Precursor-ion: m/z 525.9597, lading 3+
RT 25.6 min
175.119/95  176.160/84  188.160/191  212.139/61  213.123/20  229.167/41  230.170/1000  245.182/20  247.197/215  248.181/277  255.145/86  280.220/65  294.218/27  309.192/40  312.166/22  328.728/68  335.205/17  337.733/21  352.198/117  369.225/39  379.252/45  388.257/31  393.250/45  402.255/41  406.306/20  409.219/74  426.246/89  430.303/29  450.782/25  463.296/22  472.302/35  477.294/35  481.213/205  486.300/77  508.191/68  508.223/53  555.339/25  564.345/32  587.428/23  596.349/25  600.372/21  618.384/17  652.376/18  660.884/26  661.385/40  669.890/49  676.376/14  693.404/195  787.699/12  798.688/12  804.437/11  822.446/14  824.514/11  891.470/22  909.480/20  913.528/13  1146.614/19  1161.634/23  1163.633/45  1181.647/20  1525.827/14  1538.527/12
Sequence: [TMT6plex]-K[TMT6plex]S[Phospho]EPAVGPPR
Reliability: 0.99
Modified residues: a TMT 6/10/11-plex tag on the N-terminus, a TMT 6/10/11-plex tag on K1 and phosphorylation on S2
Taxon: Homo sapiens
Residues whose order the peaks leave open: A5-V6
Peak annotations: 175.12 (y1), 369.23 (y3), 426.25 (y4), 596.35 (y6), 693.40 (y7), 822.45 (y8), 587.43 (b1), 294.22 (b1++), 255.15 (y2-NH3), 352.20 (y3-NH3), 409.22 (y4-NH3), 676.38 (y7-NH3), 804.44 (y8-H2O), 891.47 (y9-H3PO4), 328.73 (b2-H3PO4++), 393.25 (b3-H3PO4++), 477.29 (b5-H3PO4++), 555.34 (b7-H3PO4++), 230.17 (intact tag)

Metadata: The sample originates from Homo sapiens. Experimental condition: strain: SGBS; material: preadipocyte cells; extract: TiO2-enriched phosphopeptides; multiplexed conditions: control and GPR146 knockdown, 3 replicates each. Digested with trypsin. The measurements used Orbitrap Fusion Lumos as the mass spectrometer and HCD for fragmentation.